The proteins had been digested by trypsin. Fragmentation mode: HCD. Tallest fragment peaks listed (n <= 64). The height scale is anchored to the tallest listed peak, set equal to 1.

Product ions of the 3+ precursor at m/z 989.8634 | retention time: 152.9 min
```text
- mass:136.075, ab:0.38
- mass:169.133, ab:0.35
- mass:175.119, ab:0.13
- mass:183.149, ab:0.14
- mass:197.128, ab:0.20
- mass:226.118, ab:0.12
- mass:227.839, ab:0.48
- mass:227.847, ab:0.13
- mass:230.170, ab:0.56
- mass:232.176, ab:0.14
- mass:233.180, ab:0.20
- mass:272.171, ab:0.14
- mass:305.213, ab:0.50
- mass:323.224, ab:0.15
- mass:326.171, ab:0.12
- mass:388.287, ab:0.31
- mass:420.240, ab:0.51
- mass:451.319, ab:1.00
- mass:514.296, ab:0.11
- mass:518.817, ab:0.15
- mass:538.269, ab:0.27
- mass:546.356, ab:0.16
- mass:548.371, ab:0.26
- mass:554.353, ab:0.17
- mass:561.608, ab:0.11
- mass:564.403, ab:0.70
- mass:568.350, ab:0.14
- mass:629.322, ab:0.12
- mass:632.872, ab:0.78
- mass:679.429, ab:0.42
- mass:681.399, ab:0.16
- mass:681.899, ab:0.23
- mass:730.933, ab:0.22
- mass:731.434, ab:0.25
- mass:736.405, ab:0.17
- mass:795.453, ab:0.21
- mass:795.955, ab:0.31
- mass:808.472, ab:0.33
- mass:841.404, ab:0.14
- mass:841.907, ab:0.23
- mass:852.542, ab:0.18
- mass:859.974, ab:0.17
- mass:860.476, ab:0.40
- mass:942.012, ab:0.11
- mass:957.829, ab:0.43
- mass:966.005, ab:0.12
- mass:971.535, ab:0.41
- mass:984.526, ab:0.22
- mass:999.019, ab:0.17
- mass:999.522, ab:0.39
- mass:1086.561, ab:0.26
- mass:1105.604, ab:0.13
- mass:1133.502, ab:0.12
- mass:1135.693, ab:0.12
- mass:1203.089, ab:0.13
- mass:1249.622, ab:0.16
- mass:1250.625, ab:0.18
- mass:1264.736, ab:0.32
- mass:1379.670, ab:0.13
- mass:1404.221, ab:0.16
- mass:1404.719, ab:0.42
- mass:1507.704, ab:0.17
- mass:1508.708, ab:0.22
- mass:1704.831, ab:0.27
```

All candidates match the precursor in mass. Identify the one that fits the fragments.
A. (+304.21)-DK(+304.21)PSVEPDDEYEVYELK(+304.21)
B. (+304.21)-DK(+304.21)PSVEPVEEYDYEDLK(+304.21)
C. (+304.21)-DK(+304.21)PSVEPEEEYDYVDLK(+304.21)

Answer B: (+304.21)-DK(+304.21)PSVEPVEEYDYEDLK(+304.21). b and y ion matches: 10 for A, 20 for B and 11 for C.

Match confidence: confident, 99%
Identified fragments: imm. Y = 136.075, PV-CO internal = 169.133, PV internal = 197.128, intact tag = 305.213, VEP internal = 326.171, b1 = 420.240, y1 = 451.319, b4^2+ = 518.817, y2 = 564.403, b5^2+ = 568.350, b6^2+ = 632.872, y3 = 679.429, b7^2+ = 681.399, b7^2+ isotope = 681.899, b8^2+ = 730.933, b8^2+ isotope = 731.434, b9^2+ = 795.453, b9^2+ isotope = 795.955, y4 = 808.472, b2 = 852.542, b10^2+ = 859.974, y5 = 971.535, b12^2+ = 999.019, b12^2+ isotope = 999.522, y6 = 1086.561, b5 = 1135.693, y7 = 1249.622, y7 isotope = 1250.625, b6 = 1264.736, y9 = 1507.704, y9 isotope = 1508.708